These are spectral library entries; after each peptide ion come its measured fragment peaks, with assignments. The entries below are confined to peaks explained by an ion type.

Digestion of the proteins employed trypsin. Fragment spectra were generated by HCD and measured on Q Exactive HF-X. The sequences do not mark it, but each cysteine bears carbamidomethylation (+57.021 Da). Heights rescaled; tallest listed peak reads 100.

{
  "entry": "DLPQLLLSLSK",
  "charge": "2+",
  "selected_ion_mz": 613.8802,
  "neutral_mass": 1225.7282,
  "peaks": [[101.073, 5, "immonium Q"], [129.105, 11, "y1-H2O"], [147.115, 6, "y1"], [201.126, 56, "a2"], [229.122, 7, "b2"], [234.149, 9, "y2"], [339.208, 12, "int LPQ"], [434.268, 9, "y4"], [452.296, 7, "int LPQL"], [490.816, 3, "y9-H2O++"], [491.310, 17, "y9-NH3++"], [499.823, 100, "y9++"], [547.352, 10, "y5"], [660.441, 19, "y6"], [773.524, 35, "y7"], [884.556, 6, "y8-NH3"], [901.587, 14, "y8"], [998.640, 26, "y9"]]
}
Certainty: firm, 99%

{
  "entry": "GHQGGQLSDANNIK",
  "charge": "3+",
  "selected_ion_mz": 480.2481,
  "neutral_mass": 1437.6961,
  "peaks": [[101.073, 9, "immonium Q"], [110.073, 22, "immonium H"], [129.104, 9, "y1-H2O"], [147.115, 15, "y1"], [195.091, 33, "b2"], [260.201, 8, "y2"], [274.619, 12, "b6-NH3++"], [283.132, 8, "b6++"], [323.151, 18, "b3"], [371.174, 8, "int QGGQ"], [415.163, 9, "int DANN"], [437.196, 20, "b5"], [488.289, 15, "y4"], [548.229, 12, "b6-NH3"], [559.328, 51, "y5"], [565.256, 100, "b6"], [674.358, 68, "y6"], [678.341, 20, "b7"], [743.373, 8, "y7-H2O"], [761.390, 86, "y7"], [874.472, 11, "y8"]]
}
Certainty: firm, 99%

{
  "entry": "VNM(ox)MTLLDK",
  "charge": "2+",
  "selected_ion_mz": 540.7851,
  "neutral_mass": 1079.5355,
  "peaks": [[104.055, 15, "immonium M"], [129.104, 65, "y1-H2O"], [130.089, 38, "y1-NH3"], [147.115, 66, "y1"], [186.126, 21, "a2"], [197.095, 41, "b2-NH3"], [214.122, 70, "b2"], [262.143, 83, "y2"], [297.161, 12, "b3-CH4SO"], [344.131, 19, "b3-NH3"], [361.158, 26, "b3"], [375.229, 57, "y3"], [402.227, 20, "y7-CH4SO++"], [434.226, 17, "y7++"], [488.316, 34, "y4"], [508.781, 12, "p-CH4SO++"], [589.363, 99, "y5"], [720.407, 100, "y6"], [803.447, 48, "y7-CH4SO"], [867.446, 61, "y7"], [917.489, 29, "y8-CH4SO"], [964.461, 17, "y8-NH3"], [981.489, 42, "y8"]]
}
Certainty: firm, 99%

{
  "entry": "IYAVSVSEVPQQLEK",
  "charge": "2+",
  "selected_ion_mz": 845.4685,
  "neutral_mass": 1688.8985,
  "peaks": [[129.104, 10, "y1-H2O"], [136.078, 28, "immonium Y"], [147.115, 12, "y1"], [249.163, 39, "a2"], [258.150, 9, "y2-H2O"], [277.159, 58, "b2"], [326.176, 15, "int EVP"], [334.181, 8, "int YAV"], [348.197, 80, "b3"], [354.182, 11, "int PQQ"], [419.274, 14, "a4"], [447.270, 10, "b4"], [516.290, 23, "b5-H2O"], [517.302, 12, "y4"], [596.316, 9, "int PQQLE"], [742.420, 100, "y6"], [841.490, 19, "y7"], [970.537, 15, "y8"], [1057.568, 58, "y9"], [1156.641, 18, "y10"], [1243.671, 50, "y11"], [1342.736, 11, "y12"], [1413.782, 10, "y13"]]
}
Certainty: firm, 99%